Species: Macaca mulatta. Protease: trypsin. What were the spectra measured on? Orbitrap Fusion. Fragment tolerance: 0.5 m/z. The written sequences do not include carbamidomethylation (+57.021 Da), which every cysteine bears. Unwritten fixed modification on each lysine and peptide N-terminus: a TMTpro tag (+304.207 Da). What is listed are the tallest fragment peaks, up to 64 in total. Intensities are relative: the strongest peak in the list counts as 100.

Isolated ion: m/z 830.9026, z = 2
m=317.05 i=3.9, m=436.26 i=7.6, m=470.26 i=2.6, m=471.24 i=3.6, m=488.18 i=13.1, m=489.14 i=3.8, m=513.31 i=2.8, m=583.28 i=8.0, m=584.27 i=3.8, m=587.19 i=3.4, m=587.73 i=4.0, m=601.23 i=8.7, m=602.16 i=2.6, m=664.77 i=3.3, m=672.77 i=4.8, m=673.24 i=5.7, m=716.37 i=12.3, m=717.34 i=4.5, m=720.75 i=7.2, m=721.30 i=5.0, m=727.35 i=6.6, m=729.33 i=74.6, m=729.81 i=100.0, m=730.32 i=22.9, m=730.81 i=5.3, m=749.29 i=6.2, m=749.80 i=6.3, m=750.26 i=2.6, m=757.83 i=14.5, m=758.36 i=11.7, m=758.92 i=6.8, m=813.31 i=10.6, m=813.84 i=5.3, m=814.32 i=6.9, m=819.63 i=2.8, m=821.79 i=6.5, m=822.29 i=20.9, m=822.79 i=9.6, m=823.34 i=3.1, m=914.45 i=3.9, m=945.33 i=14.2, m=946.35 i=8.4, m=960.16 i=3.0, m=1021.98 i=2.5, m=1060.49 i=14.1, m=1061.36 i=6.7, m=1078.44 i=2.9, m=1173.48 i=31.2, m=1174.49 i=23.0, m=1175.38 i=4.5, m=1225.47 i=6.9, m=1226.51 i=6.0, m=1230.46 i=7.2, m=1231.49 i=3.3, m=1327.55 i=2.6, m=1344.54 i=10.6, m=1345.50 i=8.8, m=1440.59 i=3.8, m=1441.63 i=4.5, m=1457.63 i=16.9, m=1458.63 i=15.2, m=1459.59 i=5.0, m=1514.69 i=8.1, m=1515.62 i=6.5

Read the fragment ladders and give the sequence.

Precursor (2+) at m/z 830.9026: neutral mass 1659.791 Da.

y series from the C-terminal end, starting value H2O + H+ (19.018):
y ion 317.05: +298.03 = a gap, not read here
y ion 488.18: +171.13 = a gap, perhaps G + N
y ion 601.23: +113.05 = L/I
y ion 716.37: +115.14 = D
y ion 1078.44: +362.07 = a gap, not read here
y ion 1225.47: +147.03 = F
Taking the last y ion from MH+ leaves 435.33 = M with the terminal +304.21

From a start of one proton (1.007), the b ions read from the N-terminal end:
b1 436.26: +435.25 = M with the terminal +304.21
b2 583.28: +147.02 = F
b4 727.35: +144.07 = a gap, perhaps G + S
b5 814.32: +86.97 = S
b6 945.33: +131.01 = M
b7 1060.49: +115.16 = D
b8 1173.48: +112.99 = L/I
b9 1230.46: +56.98 = G
b10 1344.54: +114.08 = N
b11 1457.63: +113.09 = L/I
b12 1514.69: +57.06 = G
From the end of the b ladder to the whole peptide (MH+, less water): 128.10 = Q

Combined: MF<gap 144.07>SMDLGNLGQ. These steps give only the mass of each gap. Leu and Ile weigh the same, so both are written L.

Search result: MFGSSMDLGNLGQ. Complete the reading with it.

GS accounts for the 144.07 gap (calc. 144.053).
Its calculated mass is 1659.792 Da, and the precursor gives 1659.791.

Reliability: 0.99
Fragment ions: 1173.48 = b8, 1174.49 = b8+i, 1457.63 = b11, 1458.63 = b11+i, 945.33 = b6, 1060.49 = b7, 488.18 = y5, 716.37 = y7, 1344.54 = b10, 822.79 = prec-NH3²⁺, 1345.50 = b10+i, 601.23 = y6, 946.35 = b6+i, 1514.69 = b12, 583.28 = b2, 436.26 = b1, 1230.46 = b9, 1225.47 = y12, 814.32 = b5, 727.35 = b4, 821.79 = prec-H2O²⁺, 1515.62 = b12+i, 1226.51 = y12+i, 717.34 = y7+i, 317.05 = y3, 1440.59 = b11-NH3, 489.14 = y5+i, 471.24 = y5-NH3, 1231.49 = b9+i, 1078.44 = y11, 470.26 = y5-H2O, 602.16 = y6+i, 1327.55 = b10-NH3